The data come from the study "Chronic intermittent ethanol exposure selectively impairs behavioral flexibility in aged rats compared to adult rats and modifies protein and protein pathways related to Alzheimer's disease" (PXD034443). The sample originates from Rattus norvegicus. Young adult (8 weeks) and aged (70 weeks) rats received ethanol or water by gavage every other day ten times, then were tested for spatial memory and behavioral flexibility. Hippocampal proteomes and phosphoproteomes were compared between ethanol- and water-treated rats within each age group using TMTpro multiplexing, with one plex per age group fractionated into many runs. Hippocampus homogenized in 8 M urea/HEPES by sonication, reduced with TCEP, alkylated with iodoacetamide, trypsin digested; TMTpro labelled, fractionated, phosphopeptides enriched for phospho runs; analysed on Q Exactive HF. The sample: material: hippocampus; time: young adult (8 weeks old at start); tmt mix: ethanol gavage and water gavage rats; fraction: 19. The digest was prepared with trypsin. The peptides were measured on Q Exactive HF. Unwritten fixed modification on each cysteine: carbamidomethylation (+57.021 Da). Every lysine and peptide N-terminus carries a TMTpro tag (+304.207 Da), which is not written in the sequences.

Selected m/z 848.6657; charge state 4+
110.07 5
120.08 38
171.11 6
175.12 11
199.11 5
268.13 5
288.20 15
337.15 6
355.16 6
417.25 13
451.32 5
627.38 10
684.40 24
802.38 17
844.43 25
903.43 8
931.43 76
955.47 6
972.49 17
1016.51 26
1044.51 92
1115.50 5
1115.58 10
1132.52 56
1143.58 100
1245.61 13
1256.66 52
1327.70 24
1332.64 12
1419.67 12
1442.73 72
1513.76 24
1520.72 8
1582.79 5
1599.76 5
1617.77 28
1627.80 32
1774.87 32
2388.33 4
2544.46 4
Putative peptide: MGHGDEIVLADANFPTSSICQCGPIEIR (99%)
Elemental formula: C138[13C]7H232N38[15N]2O47S3
Monoisotopic mass: 3390.6331 Da
Mass error: +0.2 ppm
Explained intensity: 96%
Backbone bonds with an ion: 22 of 27
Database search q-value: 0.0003
Fragment assignments: 110.07 -> imm. H, 120.08 -> imm. F, 171.11 -> PT-CO internal, 175.12 -> y1, 199.11 -> PT internal, 288.20 -> y2, 417.25 -> y3, 627.38 -> y5, 684.40 -> y6, 802.38 -> b5, 844.43 -> y7, 903.43 -> a6, 931.43 -> b6, 955.47 -> y8-NH3, 972.49 -> y8, 1016.51 -> a7, 1044.51 -> b7, 1115.50 -> y9-NH3, 1115.58 -> a8, 1132.52 -> y9, 1143.58 -> b8, 1245.61 -> y10, 1256.66 -> b9, 1327.70 -> b10, 1332.64 -> y11, 1419.67 -> y12, 1442.73 -> b11, 1513.76 -> b12, 1520.72 -> y13, 1599.76 -> y14-H2O, 1617.77 -> y14, 1627.80 -> b13, 1774.87 -> b14